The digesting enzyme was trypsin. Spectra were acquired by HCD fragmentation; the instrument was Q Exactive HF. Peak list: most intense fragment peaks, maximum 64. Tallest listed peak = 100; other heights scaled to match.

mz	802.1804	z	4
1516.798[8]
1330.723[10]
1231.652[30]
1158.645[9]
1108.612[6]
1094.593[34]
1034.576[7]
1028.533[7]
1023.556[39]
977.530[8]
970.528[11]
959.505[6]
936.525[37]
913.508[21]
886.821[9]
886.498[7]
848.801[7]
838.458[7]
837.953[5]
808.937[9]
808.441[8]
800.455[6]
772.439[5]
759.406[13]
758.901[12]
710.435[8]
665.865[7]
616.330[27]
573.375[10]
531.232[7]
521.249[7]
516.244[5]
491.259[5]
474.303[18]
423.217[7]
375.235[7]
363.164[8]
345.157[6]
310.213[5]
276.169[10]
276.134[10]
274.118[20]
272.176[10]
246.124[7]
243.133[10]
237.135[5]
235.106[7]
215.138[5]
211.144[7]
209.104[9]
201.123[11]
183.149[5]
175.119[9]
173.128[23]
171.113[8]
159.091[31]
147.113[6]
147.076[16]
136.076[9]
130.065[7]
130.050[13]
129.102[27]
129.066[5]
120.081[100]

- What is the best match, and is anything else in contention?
  1. AGFSWIEVTFKNPLVWVHASPEHVVVTR | 0.99

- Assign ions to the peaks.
  - 120.081: immonium F
- 129.066: b2
- 159.091: immonium W
- 173.128: int VT-CO
- 175.119: y1
- 183.149: int PL-CO
- 201.123: int VT
- 209.104: int HA
- 211.144: int PL
- 215.138: int IE-CO
- 235.106: int FS
- 237.135: int VH
- 243.133: int IE
- 246.124: int SW-CO
- 274.118: int SW
- 276.134: b3
- 276.169: y2
- 310.213: int PLV
- 345.157: b4-H2O
- 363.164: b4
- 375.235: y3
- 423.217: int WVH
- 474.303: y4
- 491.259: int TFKN
- 516.244: int SWIE
- 531.232: b5-H2O
- 573.375: y5
- 616.330: y11 2+
- 665.865: y12 2+
- 710.435: y6
- 758.901: y13 2+
- 759.406: y13 2+ iso1
- 808.441: y14 2+
- 808.937: y14 2+ iso1
- 848.801: y22 3+
- 886.498: y23 3+
- 913.508: y16 2+
- 936.525: y8
- 970.528: y17 2+
- 1023.556: y9
- 1034.576: y18 2+
- 1094.593: y10
- 1158.645: y20 2+
- 1231.652: y11
- 1330.723: y12
- 1516.798: y13